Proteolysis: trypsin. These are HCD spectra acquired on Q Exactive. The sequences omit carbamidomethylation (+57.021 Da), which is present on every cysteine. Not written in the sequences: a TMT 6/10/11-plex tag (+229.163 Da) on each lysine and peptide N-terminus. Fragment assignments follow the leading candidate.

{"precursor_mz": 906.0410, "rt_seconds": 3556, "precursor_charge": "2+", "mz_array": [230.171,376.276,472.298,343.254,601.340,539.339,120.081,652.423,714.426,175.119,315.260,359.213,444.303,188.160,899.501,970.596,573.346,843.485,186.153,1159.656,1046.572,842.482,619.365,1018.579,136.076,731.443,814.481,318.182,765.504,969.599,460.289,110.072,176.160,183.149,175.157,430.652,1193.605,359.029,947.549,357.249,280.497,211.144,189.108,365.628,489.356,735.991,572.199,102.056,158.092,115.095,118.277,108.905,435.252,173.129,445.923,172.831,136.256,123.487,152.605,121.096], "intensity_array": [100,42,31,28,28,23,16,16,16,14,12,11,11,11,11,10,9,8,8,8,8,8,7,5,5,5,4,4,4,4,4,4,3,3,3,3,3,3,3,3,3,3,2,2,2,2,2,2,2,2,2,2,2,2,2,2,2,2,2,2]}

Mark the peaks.
376.276 (y1) | 539.339 (y2) | 652.423 (y3) | 765.504 (y4) | 969.599 (y6) | 343.254 (b1) | 472.298 (b2) | 601.340 (b3) | 714.426 (b4) | 842.482 (b5) | 899.501 (b6) | 1046.572 (b7) | 1159.656 (b8) | 315.260 (a1) | 444.303 (a2) | 573.346 (a3) | 1018.579 (a7) | 318.182 (internal GFL) | 102.056 (imm E) | 120.081 (imm F) | 136.076 (imm Y) | 230.171 (intact tag)

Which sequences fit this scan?
- LEELQGFLLYK | confident